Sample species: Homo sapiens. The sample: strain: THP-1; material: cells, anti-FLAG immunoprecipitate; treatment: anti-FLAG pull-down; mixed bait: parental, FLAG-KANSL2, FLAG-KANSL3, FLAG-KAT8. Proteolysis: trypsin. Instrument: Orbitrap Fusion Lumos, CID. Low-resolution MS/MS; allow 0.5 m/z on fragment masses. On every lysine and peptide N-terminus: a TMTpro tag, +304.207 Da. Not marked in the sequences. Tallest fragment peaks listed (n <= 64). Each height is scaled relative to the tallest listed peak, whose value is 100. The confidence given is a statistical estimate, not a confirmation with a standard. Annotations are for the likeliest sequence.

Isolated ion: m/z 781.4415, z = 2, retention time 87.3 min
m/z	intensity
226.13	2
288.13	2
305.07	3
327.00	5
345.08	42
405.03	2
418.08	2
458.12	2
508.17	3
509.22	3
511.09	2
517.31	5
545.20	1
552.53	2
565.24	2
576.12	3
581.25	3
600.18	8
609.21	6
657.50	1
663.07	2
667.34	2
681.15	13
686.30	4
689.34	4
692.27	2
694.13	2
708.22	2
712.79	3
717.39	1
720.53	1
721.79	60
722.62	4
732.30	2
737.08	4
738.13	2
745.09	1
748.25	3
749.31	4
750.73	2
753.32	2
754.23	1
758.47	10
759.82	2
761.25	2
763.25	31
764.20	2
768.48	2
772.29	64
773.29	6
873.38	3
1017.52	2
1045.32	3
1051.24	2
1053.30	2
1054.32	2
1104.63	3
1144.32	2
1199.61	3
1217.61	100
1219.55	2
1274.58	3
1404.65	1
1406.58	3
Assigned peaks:
y4-18: 327.00
y4: 345.08
b1: 418.08
y5: 458.12
b2: 517.31
y6: 545.20
b5-18: 758.47
precursor-18^2: 772.29
b8: 1017.52
y12: 1045.32
b9: 1104.63
b10-18: 1199.61
b10: 1217.61
Best match: LVATSPGSSLPGAT, probability 99%
Mods: only the fixed ones
Molecular formula: C62[13C]7H117N15[15N]2O23
Theoretical neutral mass: 1560.8684 Da
Error: +0.0 ppm
Cleavages seen: 5 of 13
From protein: KAT8 regulatory NSL complex subunit 3 (KANSL3, Q9P2N6)
Taxon: Homo sapiens
Neutral mass: 1560.868 Da
Termini: one end was not made by the enzyme
Order taken from the database: A3-S8, P11-T14